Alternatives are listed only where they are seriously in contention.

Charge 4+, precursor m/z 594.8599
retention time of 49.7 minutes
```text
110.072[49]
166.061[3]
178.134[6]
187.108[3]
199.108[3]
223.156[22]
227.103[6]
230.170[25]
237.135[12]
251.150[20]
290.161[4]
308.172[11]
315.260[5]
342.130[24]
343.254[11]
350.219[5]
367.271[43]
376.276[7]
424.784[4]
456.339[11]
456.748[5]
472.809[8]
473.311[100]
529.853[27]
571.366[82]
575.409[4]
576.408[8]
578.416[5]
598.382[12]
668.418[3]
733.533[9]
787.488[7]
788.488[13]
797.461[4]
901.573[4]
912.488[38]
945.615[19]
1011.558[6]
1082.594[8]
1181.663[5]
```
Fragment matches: 376.28 is y1 +K[+229.1629]; 733.53 is y2 +K[+229.1629]; 367.27 is y2^2+; 424.78 is y3^2+ +D; 945.62 is y4 +P; 473.31 is y4^2+; 529.85 is y5^2+ +L; 598.38 is y6^2+ +H; 343.25 is b1 +[+229.1629]-L; 456.34 is b2 +L; 571.37 is b3 +D; 668.42 is b4 +P; 797.46 is b5 +E; 912.49 is b6 +D; 1011.56 is b7 +V; 1082.59 is b8 +A; 1181.66 is b9 +V; 315.26 is a1; 199.11 is int(PE-28); 223.16 is int(HL-28); 227.10 is int(PE); 237.14 is int(VH); 251.15 is int(HL); 308.17 is int(AVH); 342.13 is int(DPE); 350.22 is int(VHL); 110.07 is immonium H; 230.17 is intact tag
Sequences that fit:
1. [+229.1629]-LLDPEDVAVHLPDK[+229.1629]K[+229.1629]	99%
PTMs: a TMT 6/10/11-plex tag on the N-terminus, a TMT 6/10/11-plex tag on K14 and a TMT 6/10/11-plex tag on K15
Chemical formula: C100[13C]12H185N22[15N]3O30
Monoisotopic mass: 2375.4033 Da
Precursor error: +3.0 ppm
Cleavages seen: 14 of 14
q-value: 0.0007

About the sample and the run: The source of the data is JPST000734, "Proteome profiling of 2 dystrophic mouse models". The sample originates from Mus musculus. Sample conditions: strain: C57BL/6 background; material: tibialis anterior muscle; health: mixed: healthy and Duchenne muscular dystrophy models; time: 16 weeks of age; multiplexed genotypes: wild type, mdx, mdx52 (3 mice each); fraction: IEF fraction 62. The proteins were cleaved with trypsin. Fragmentation: HCD; instrument: Q Exactive.